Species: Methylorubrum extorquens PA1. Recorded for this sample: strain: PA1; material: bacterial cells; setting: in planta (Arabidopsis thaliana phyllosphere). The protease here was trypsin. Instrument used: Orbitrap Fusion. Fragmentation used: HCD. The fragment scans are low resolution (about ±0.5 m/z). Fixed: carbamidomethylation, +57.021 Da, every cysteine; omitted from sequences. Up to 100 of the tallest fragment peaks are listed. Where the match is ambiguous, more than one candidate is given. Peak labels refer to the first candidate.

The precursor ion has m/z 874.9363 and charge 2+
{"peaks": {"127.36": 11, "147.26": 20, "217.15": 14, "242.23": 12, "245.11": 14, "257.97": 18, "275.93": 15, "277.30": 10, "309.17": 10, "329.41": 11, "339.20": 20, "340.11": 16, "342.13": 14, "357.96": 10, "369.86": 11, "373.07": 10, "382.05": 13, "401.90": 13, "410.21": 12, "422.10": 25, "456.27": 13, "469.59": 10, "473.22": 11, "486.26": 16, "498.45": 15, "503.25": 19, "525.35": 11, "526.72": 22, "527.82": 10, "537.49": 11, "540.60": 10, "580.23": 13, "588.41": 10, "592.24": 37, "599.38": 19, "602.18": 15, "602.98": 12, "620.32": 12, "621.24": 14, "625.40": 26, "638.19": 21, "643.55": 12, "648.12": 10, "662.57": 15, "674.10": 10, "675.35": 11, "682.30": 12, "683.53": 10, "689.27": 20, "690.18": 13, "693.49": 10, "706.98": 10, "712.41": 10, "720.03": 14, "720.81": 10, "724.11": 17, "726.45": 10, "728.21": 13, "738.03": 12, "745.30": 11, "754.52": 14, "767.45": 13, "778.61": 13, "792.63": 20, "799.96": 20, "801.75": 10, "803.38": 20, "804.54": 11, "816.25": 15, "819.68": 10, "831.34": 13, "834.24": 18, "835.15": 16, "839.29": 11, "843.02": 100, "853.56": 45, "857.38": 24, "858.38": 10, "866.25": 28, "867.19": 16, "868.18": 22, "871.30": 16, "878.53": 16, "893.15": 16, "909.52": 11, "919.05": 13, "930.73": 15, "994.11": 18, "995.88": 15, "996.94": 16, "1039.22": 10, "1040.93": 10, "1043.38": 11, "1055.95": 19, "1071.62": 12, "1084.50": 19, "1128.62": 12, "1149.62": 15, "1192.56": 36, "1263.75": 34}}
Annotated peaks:
147.26  y1 +K
422.10  y3 +M[Oxidation]Q
592.24  y5 +AV
693.49  y6 +T
878.53  y8 +GQ
1192.56  y11 +GEQ
1263.75  y12 +A
245.11  b2 +FP
486.26  b4 +LQ
871.30  b8
503.25  y4-H2O
675.35  y6-H2O
726.45  b7-NH3
853.56  b8-H2O
217.15  a2
Proposed peptides:
- FPLQAGEQGQTAVM[Oxidation]QK | 0.99
Modified residues: oxidation on M14
Elemental formula: C75H121N21O25S
Calculated monoisotopic mass: 1747.8563 Da
Explained intensity: 20%
Bonds covered: 8 of 15
From protein: Protein-export membrane protein SecF (secF, A0A1S1PA29)
Protein's organism: Methylorubrum extorquens
Precursor neutral mass: 1747.858 Da
Order not shown by the fragments: F1-P2, L3-Q4, G6-Q8, G9-Q10, A12-V13, M14-Q15